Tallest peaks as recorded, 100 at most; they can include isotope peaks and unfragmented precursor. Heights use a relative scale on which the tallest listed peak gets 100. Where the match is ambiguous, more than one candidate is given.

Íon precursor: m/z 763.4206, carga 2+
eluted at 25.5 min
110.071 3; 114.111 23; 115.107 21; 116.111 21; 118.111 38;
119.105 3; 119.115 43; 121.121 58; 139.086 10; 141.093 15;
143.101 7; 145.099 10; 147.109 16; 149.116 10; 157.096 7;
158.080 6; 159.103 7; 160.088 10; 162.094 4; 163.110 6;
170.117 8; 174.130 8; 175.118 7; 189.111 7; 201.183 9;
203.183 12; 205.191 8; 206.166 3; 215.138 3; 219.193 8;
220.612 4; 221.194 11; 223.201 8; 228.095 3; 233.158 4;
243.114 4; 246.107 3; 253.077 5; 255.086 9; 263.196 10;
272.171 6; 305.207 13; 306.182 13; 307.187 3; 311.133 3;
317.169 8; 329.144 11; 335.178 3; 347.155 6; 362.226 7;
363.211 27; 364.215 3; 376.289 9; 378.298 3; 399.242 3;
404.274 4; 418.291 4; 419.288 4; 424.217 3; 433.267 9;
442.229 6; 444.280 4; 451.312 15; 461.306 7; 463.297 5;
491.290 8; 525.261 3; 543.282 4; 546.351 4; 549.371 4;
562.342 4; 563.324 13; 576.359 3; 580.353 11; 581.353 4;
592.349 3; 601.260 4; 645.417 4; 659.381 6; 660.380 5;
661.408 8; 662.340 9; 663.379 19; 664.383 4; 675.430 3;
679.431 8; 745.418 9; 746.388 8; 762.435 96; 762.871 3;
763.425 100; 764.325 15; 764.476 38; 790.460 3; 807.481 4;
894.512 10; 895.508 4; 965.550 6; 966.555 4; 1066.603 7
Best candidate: SSATLTASQVEK(+304.21)
Confidence: 99%
Close rivals: none in contention
Elemental formula: C57[13C]7H112N17[15N]O24; Precursor error: -2.3 ppm; Explained intensity: 32%; Bond coverage: 9 of 11; Source protein: Xanthine dehydrogenase (C7M84_013571, A0A3R7NW33); Location: 143-154; Taxon: Penaeus vannamei; Neutral mass: 1524.827 Da; Residues whose order the peaks leave open: S1-A3
Fragment ions: 114.111 -> reporter ion, 115.107 -> reporter ion, 116.111 -> reporter ion, 118.111 -> reporter ion, 119.105 -> reporter ion, 119.115 -> reporter ion, 121.121 -> reporter ion, 228.095 -> b3-H2O, 246.107 -> b3, 329.144 -> b4-H2O, 347.155 -> b4, 442.229 -> b5-H2O, 451.312 -> y1, 543.282 -> b6-H2O, 562.342 -> y2-H2O, 563.324 -> y2-NH3, 580.353 -> y2, 581.353 -> y2+i, 661.408 -> y3-H2O, 679.431 -> y3, 790.460 -> y4-NH3, 807.481 -> y4, 894.512 -> y5, 895.508 -> y5+i, 965.550 -> y6, 966.555 -> y6+i, 1066.603 -> y7

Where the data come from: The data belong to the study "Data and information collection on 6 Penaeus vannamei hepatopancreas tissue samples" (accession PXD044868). The sample originates from Penaeus vannamei. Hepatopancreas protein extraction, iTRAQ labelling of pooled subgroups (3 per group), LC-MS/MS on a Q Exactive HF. Sample details: material: hepatopancreas; treatment: white spot syndrome virus infection; time: 12 h post infection. Peptides were generated by digestion with trypsin. Instrument = Q Exactive HF.